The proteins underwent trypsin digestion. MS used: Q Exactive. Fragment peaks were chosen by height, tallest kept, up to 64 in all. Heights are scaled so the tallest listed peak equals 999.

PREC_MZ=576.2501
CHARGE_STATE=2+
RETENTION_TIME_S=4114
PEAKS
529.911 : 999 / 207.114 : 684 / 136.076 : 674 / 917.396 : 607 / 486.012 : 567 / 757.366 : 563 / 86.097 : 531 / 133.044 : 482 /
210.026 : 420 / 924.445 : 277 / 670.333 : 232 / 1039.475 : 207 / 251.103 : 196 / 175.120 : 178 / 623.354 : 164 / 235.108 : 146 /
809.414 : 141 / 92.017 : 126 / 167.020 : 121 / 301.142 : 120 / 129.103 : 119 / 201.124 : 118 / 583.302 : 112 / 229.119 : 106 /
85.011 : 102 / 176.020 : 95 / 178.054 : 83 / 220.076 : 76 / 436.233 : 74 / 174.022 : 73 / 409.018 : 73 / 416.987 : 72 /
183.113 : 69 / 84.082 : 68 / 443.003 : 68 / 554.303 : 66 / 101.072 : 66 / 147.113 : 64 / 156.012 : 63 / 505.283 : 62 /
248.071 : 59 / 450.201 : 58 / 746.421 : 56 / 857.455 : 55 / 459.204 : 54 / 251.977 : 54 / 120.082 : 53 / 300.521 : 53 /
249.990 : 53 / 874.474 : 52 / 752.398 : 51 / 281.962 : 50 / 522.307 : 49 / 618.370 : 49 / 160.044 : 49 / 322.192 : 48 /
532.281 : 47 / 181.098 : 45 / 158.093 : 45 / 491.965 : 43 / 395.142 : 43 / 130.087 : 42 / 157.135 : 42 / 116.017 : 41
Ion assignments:
175.120  y1 +R
322.192  y2 +F
436.233  y3 +N
583.302  y4 +F
670.333  y5 +S
757.366  y6 +S
917.396  y7 +C[Carbamidomethyl]
459.204  y7^2+
235.108  b2 +AY
395.142  b3 +C[Carbamidomethyl]
158.093  y1-NH3
450.201  y7-H2O^2+
207.114  a2
120.082  F immonium
133.044  C(cam) immonium
136.076  Y immonium
Call: AYC[Carbamidomethyl]SSFNFR
Reliability: 0.99
Modified residues: carbamidomethylation on C3 | Elemental formula: C51H70N14O15S | Calculated mass: 1150.4866 Da | Precursor mass error: -0.8 ppm | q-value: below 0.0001 | Measured neutral mass: 1150.486 Da
Probably mixed in: LDDGETFTVR, 2+, precursor 576.78. Ions: b2 229.119, y4 522.307, y5 623.354, y6 752.398, y7 809.414, y8 924.445, y9 1039.475